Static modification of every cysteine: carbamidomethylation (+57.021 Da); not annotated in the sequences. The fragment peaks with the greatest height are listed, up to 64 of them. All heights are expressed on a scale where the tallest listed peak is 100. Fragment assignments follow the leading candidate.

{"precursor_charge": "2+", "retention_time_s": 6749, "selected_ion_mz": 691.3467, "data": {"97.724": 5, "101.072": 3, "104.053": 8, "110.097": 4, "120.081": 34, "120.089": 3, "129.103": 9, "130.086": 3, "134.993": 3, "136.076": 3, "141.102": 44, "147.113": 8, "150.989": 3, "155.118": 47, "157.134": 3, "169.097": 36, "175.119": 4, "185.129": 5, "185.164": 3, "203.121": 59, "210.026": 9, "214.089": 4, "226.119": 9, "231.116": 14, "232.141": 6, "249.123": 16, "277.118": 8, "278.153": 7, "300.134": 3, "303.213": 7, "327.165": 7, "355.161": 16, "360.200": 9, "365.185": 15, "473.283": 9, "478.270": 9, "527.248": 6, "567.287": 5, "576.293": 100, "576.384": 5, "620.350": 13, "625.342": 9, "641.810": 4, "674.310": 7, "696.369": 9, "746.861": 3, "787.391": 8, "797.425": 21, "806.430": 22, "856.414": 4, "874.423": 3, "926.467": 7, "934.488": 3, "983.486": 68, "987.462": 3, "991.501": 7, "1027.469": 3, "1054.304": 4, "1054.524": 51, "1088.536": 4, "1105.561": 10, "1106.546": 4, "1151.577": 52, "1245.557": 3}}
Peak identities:
| m/z | ion |
|---|---|
| 147.113 | y1 |
| 278.153 | y2 |
| 365.185 | y3 |
| 478.270 | y4 |
| 625.342 | y5 |
| 696.369 | y6 |
| 797.425 | y7 |
| 926.467 | y8 |
| 983.486 | y9 |
| 1054.524 | y10 |
| 1151.577 | y11 |
| 576.293 | y11^2 |
| 641.810 | y12^2 |
| 231.116 | b2 |
| 129.103 | y1-H2O |
| 130.086 | y1-NH3 |
| 567.287 | y11-H2O^2 |
| 203.121 | a2 |
| 141.102 | int PA-CO |
| 169.097 | int PA |
| 226.119 | int PAG |
| 355.161 | int PAGE |
| 527.248 | int PAGETA |
| 104.053 | imm M |
| 120.081 | imm F |
Possible peptides:
1) VMPAGETAFLSMK (near certain, 99%)
Mods: none
Error: +0.5 ppm
Intensity explained: 69%
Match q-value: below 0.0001
Protein match: Metal-staphylopine-binding protein CntA (cntA, A0A0H3JTL0)

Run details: Source species: Staphylococcus aureus. Conditions of this sample: material: cytoplasmic proteins; method: label-free nanoLC-MS/MS. Digestion protease: trypsin.